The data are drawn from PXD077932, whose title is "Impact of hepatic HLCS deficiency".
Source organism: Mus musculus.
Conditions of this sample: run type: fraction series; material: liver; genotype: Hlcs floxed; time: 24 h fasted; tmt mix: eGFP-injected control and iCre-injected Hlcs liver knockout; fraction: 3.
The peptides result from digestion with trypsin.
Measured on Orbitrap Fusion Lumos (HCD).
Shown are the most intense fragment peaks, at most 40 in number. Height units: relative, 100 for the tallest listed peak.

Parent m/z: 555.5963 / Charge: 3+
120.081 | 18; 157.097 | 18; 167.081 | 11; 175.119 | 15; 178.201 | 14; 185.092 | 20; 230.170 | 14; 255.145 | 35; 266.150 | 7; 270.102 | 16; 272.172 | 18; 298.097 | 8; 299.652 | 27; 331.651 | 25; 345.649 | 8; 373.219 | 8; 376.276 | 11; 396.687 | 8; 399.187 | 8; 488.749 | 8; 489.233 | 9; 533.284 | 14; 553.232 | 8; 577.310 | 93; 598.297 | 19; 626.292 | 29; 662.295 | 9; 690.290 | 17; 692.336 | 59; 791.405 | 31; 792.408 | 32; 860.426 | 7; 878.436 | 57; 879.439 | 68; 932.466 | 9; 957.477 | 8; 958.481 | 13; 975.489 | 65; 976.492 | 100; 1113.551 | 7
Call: [TMT6plex]-M[Dioxidation]C[Carbamidomethyl]HPSVDGFTPR (90%)
Modifications: a TMT 6/10/11-plex tag on the N-terminus, dioxidation on M1 and carbamidomethylation on C2; Molecular formula: C67[13C]4H110N19[15N]O22S2; Theoretical neutral mass: 1663.7650 Da; Mass error: +1.3 ppm; Explained intensity: 58%; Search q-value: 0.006; Organism: Mus musculus
Fragment annotation:
175.119  y1
272.172  y2
373.219  y3
577.310  y5
692.336  y6
791.405  y7
878.436  y8
975.489  y9
553.232  b2
690.290  b3
345.649  b3(2+)
255.145  y2-17
860.426  y8-18
957.477  y9-18
662.295  a3
157.097  int PS-28
167.081  int PS-18
185.092  int PS
270.102  int C[Carbamidomethyl]H-28
298.097  int C[Carbamidomethyl]H
399.187  int PSVD
120.081  F immonium
230.170  tag ion